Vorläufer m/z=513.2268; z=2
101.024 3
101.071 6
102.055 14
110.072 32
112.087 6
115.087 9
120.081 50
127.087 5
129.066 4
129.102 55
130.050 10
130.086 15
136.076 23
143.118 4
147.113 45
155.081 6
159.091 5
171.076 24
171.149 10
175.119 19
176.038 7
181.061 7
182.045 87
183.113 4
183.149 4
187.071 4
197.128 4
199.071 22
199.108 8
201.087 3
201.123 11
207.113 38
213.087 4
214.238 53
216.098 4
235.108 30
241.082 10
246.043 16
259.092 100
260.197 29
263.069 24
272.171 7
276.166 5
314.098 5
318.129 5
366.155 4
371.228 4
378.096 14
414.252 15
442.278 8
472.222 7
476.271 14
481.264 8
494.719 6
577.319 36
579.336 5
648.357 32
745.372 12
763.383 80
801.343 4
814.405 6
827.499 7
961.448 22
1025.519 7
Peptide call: DM(ox)DATSELK, 99%
Monoisotopic mass: 1024.4383 Da | Intensity explained: 36% | Backbone bonds with an ion: 6 of 8 | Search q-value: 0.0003 | Source protein: ER membrane protein complex subunit 5 (MMGT1, Q8N4V1) | Residues: 69-77 | Precursor neutral mass: 1024.439 Da | Order not fixed by the main ion series: D1-M2, S6-E7
Peak identities: 102.06 is E immonium; 129.10 is y(1)-H2O; 130.09 is y(1)-NH3; 147.11 is y(1); 199.07 is b(2)-CH4SO; 260.20 is y(2); 263.07 is b(2); 314.10 is b(3)-CH4SO; 318.13 is int(TSE); 371.23 is y(3)-H2O; 378.10 is b(3); 476.27 is y(4); 577.32 is y(5); 648.36 is y(6); 745.37 is y(7)-H2O; 763.38 is y(7)

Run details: Sample origin: Homo sapiens. Proteins were subjected to digestion with trypsin. Which instrument? Q Exactive HF. Where isotope peaks gave a fragment's charge, it was converted to its singly charged m/z.